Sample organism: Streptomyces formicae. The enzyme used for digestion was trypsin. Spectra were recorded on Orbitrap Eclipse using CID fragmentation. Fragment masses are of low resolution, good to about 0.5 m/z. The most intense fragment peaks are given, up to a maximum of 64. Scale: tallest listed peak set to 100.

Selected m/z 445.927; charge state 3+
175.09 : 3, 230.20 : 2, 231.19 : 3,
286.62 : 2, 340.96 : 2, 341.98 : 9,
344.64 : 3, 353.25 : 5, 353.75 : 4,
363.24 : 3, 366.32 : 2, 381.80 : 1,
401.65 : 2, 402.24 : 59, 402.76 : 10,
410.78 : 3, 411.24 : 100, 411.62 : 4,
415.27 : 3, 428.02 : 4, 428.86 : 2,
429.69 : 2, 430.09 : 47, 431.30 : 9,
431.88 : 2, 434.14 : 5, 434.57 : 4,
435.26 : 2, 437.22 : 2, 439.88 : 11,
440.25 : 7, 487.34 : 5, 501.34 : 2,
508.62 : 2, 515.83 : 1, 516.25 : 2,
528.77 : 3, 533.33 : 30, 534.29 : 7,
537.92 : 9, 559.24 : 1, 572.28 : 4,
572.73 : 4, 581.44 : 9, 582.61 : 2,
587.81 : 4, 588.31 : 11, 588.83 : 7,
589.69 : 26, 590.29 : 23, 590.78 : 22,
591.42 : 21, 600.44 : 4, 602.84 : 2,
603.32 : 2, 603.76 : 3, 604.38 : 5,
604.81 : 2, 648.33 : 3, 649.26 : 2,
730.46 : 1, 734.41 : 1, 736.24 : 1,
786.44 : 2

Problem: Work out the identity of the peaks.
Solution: 175.09 [y1]; 363.24 [y3]; 434.14 [y4]; 533.33 [y5]; 648.33 [y6]; 402.24 [b5++]; 487.34 [b7++]; 537.92 [b8++]; 581.44 [b9++]; 600.44 [b3-NH3]; 439.88 [precursor-H2O+++]; 534.29 [y5 isotope]

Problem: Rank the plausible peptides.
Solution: (+304.21)-RGVADVATSR
Estimated probability: 0.99
Other possibilities: none close